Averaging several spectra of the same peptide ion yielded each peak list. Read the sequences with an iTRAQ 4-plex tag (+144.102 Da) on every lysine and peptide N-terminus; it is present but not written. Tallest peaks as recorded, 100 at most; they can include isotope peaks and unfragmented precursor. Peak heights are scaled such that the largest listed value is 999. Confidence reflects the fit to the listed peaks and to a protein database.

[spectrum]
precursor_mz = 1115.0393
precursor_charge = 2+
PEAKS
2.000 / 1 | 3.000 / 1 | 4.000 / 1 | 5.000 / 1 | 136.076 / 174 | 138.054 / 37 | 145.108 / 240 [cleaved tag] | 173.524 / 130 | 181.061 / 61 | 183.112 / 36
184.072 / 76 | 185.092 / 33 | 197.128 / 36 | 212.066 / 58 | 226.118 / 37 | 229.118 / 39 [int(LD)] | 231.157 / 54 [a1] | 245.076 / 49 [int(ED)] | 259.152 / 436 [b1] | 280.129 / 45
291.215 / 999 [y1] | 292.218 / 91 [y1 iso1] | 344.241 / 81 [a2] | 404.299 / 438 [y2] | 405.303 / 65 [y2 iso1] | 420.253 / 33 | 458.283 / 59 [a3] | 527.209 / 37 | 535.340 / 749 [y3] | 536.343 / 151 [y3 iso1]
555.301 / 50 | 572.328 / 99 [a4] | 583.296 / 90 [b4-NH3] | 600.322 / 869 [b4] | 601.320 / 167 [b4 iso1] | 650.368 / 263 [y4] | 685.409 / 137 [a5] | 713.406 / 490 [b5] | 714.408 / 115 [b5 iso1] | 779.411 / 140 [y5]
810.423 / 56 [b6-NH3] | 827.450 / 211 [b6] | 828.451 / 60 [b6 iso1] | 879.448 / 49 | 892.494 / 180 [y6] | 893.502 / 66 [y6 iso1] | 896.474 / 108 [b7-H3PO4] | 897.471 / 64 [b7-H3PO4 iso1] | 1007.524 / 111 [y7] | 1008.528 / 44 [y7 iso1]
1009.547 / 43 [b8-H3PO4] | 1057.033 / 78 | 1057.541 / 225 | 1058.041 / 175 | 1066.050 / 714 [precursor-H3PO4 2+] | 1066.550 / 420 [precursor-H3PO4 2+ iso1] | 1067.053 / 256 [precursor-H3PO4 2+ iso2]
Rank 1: NINNLNS[+79.9663]LDDLEDMIK
ID confidence: 0.99
Modifications: phosphorylation on S7 | Monoisotopic mass: 2228.0639 Da | Matched intensity: 86% | Bonds covered: 11 of 15 | Order taken from the database: I2-N4, S7-D9

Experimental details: Species sampled: Plasmodium falciparum. Ions fragmented via HCD.